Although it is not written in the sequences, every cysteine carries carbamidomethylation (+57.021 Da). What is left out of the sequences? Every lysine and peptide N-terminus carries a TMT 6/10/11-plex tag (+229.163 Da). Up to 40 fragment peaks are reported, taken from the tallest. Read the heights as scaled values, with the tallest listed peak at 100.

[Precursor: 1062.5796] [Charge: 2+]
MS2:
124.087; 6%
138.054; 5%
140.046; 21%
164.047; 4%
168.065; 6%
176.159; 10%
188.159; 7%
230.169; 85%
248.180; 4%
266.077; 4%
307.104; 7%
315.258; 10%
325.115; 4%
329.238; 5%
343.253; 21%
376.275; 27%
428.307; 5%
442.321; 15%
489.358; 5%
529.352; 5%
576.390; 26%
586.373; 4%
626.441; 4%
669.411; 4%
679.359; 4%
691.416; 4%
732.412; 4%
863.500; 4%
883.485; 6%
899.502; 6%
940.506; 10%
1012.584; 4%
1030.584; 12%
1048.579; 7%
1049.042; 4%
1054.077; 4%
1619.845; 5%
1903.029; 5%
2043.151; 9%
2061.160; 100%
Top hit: LVSGM[+15.9949]TELGQTADSLK
Match confidence: secure, 99%
Lower-ranked matches: none
Mods: oxidation on M5
Chemical formula: C85[13C]8H160N20[15N]2O31S
Calculated mass: 2123.1550 Da
Precursor error: -4.9 ppm
Explained intensity: 50%
Protein match: Uncharacterized protein (NEMVEDRAFT_v1g221291, A7T2A8)
Residues: 103-118
Species: Nematostella vectensis
Identified fragments:
- 230.169: tag ion
- 376.275: y1
- 576.390: y3
- 343.253: b1
- 442.321: b2
- 1030.584: p-CH4SO(2+)
- 315.258: a1
- 1048.579: y8
- 899.502: b7-CH4SO
- 529.352: b3
- 489.358: y2
- 669.411: b5-CH4SO
- 691.416: y4
- 586.373: b4
- 1012.584: b8-CH4SO
- 863.500: y6

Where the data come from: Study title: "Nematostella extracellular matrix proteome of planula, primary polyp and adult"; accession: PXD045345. organism=Nematostella vectensis. Sample conditions: material: decellularized mesoglea (extracellular matrix). The proteins underwent trypsin digestion. Instrument | Q Exactive.